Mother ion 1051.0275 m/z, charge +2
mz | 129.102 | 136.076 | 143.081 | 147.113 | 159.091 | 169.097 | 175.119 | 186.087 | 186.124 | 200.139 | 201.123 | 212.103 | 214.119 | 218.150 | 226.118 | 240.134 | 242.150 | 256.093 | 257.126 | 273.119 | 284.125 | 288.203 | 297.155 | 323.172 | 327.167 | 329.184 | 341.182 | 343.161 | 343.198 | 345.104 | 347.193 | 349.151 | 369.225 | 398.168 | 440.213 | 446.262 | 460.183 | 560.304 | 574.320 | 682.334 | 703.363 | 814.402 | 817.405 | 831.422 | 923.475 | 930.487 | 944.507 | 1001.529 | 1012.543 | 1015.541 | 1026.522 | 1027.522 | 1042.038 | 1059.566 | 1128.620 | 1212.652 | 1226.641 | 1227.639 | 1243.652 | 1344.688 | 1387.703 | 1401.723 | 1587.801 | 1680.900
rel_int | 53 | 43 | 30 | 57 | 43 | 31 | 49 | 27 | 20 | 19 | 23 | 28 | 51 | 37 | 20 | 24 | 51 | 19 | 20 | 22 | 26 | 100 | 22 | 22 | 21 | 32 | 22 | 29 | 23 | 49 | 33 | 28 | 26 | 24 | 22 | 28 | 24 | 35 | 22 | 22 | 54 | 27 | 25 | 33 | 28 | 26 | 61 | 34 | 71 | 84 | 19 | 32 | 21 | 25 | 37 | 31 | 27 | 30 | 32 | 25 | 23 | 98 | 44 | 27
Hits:
- AAVNGTWGTDIALQE[Methyl]NVEAK (0.85)
Modified residues: methylation on E15
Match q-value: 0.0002
Observed mass: 2100.040 Da
Order not fixed by the main ion series: N4-T6, G8-T9
Assignments: y1 = 147.11, y2 = 218.15, y3 = 347.19, y4 = 446.26, y5 = 560.30, y6 = 703.36, y7 = 831.42, y8 = 944.51, y9 = 1015.54, y10 = 1128.62, y11 = 1243.65, y13 = 1401.72, y14 = 1587.80, b2 = 143.08, b3 = 242.15, y1-H2O = 129.10, y2-H2O = 200.14, y2-NH3 = 201.12, y3-H2O = 329.18, y7-NH3 = 814.40, b7-H2O = 682.33, int VN-CO = 186.12, int VN = 214.12, int NGT = 273.12, int NVE = 343.16, int WGTD = 460.18, imm(W) = 159.09

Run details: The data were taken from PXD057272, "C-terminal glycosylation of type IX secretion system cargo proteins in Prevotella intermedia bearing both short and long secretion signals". The sample analysed here came from Prevotella intermedia ATCC 25611 = DSM 20706. The sample: strain: ATCC 25611; medium: brain-heart infusion and tryptic soy broth with hemin, vitamin K and cysteine; time: 24 h growth. Cleaved with trypsin. Instrument for these spectra: Orbitrap Fusion Lumos.